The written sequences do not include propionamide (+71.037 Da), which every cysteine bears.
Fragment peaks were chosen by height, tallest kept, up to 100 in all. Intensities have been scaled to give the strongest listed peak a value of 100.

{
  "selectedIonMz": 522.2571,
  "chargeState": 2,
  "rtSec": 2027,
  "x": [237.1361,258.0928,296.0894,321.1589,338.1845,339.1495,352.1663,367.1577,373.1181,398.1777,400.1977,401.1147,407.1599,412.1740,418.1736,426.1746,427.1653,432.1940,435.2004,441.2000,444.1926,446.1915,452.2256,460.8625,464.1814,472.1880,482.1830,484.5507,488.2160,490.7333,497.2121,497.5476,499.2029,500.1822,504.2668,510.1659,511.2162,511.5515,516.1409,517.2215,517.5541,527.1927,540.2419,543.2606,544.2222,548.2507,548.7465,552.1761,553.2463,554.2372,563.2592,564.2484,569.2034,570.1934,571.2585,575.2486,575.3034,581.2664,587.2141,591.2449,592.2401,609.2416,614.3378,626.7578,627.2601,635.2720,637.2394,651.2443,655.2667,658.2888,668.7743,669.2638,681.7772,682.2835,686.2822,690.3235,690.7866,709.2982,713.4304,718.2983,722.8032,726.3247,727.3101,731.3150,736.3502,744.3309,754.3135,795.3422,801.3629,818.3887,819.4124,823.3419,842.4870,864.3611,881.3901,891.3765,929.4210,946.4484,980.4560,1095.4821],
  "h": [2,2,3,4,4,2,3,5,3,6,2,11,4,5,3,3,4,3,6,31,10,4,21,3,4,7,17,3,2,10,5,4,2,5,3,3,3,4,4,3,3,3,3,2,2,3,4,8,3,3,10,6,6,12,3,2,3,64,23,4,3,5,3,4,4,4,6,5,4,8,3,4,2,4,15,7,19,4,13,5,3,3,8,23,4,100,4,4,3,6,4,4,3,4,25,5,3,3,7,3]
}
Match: PQQDALEDK
Confidence in the match: likely
Other possibilities: none
Ions assigned:
y4 504.2668
b5 540.2419
y5 575.3034
y7-NH3 801.3629
y7 818.3887
y8-NH3 929.4210
y8 946.4484

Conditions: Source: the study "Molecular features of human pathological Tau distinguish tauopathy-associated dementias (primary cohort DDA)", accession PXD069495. Material from Homo sapiens was analysed. Pathological Tau was isolated from post-mortem brains of people with different tauopathies (Alzheimer disease, familial AD, chronic traumatic encephalopathy, corticobasal degeneration, Pick's disease, progressive supranuclear palsy, dementia with Lewy bodies) and healthy controls to map disease-specific post-translational modifications. This subset holds data-dependent acquisition runs of sarkosyl-insoluble Tau fractions from Alzheimer disease and chronic traumatic encephalopathy cases. Recorded for this sample: material: cerebral cortex; clinical group: chronic traumatic encephalopathy; extract: sarkosyl-insoluble fraction. Peptides were produced with trypsin as the protease. The instrument was timsTOF Pro.